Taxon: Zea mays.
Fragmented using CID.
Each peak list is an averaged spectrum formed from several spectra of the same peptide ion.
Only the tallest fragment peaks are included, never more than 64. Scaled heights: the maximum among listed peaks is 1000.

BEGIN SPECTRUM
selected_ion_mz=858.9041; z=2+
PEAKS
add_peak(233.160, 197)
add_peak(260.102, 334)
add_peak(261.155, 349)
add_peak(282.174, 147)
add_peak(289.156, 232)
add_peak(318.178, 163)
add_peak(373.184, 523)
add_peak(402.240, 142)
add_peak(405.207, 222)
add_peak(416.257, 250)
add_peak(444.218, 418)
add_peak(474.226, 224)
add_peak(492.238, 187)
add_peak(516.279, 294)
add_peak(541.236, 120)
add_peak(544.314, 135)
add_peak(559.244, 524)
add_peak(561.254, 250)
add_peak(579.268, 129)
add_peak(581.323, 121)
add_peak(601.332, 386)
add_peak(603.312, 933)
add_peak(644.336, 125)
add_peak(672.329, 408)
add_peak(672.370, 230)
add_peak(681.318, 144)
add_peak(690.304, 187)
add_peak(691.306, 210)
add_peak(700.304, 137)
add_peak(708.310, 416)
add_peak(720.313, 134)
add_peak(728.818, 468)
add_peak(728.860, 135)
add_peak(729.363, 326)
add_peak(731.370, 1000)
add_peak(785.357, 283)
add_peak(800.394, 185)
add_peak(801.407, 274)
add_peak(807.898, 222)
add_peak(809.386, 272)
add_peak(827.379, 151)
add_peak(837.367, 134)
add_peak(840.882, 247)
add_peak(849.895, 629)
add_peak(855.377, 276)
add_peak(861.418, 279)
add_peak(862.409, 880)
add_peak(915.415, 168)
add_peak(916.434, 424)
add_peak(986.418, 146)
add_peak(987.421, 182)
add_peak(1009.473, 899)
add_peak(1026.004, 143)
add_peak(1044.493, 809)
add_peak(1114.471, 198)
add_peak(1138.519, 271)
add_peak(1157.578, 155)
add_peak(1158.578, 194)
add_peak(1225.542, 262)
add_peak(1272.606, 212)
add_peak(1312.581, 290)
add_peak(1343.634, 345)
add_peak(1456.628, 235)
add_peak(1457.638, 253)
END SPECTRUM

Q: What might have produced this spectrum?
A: FLGSSSEFMQSNINR
Conf.: 0.99

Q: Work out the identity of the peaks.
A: a2+ at 233.160, int(MQ) at 260.102, b2+ at 261.155, y2+ at 289.156, b3+ at 318.178, y3+ at 402.240, b4+ at 405.207, b5-H2O+ at 474.226, b5+ at 492.238, y4+ at 516.279, b6-H2O+ at 561.254, b6+ at 579.268, y5+ at 603.312, b7-H2O+ at 690.304, y12-H2O++ at 691.306, y12++ at 700.304, b7+ at 708.310, y13-NH3++ at 720.313, y13++ at 728.818, y6+ at 731.370, y14++ at 785.357, a8+ at 827.379, b8-H2O+ at 837.367, parent-H2O++ at 849.895, b8+ at 855.377, y7+ at 862.409, b9+ at 986.418, b9+ M+1 at 987.421, y8+ at 1009.473, b10+ at 1114.471, y9+ at 1138.519, y10+ at 1225.542, y11+ at 1312.581, y13+ at 1456.628, y13+ M+1 at 1457.638

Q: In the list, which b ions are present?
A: b2, b3, b4, b5, b6, b7, b8, b9 and b10.